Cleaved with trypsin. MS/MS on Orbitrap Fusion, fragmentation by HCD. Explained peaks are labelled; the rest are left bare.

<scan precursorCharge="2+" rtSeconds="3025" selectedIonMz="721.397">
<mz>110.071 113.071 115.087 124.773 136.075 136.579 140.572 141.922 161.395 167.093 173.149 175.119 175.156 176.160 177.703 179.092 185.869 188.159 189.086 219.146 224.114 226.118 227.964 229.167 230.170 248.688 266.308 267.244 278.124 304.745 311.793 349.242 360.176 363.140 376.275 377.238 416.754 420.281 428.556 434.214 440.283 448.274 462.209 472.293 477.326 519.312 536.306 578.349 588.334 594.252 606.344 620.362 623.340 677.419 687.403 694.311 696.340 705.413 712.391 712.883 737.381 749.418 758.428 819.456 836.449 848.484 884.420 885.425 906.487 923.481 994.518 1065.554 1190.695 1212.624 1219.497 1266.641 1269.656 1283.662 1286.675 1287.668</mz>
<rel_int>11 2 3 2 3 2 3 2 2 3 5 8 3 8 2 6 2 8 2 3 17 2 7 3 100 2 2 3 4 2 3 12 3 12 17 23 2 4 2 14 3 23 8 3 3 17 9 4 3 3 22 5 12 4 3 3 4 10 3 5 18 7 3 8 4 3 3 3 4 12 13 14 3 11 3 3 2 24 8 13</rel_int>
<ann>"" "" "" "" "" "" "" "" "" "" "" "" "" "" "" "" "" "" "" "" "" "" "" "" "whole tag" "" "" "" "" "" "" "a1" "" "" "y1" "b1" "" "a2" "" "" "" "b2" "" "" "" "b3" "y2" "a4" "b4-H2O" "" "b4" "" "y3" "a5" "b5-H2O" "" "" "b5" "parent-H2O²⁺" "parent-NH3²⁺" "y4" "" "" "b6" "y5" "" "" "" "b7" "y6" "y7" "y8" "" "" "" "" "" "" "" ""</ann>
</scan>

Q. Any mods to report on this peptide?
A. Yes (a TMT 6/10/11-plex tag on the N-terminus, carbamidomethylation on C8 and a TMT 6/10/11-plex tag on K9).

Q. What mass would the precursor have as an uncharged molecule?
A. The m/z less the proton mass (1.00728), all multiplied by 2, is 1440.779 Da.

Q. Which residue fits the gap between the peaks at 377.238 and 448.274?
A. They sit 71.036 apart, and that matches alanine (A) (residue mass 71.037).

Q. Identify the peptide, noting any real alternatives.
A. [TMT6plex]-FAASVNSC[Carbamidomethyl]K[TMT6plex], secure, 99%

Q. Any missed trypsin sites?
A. There are none.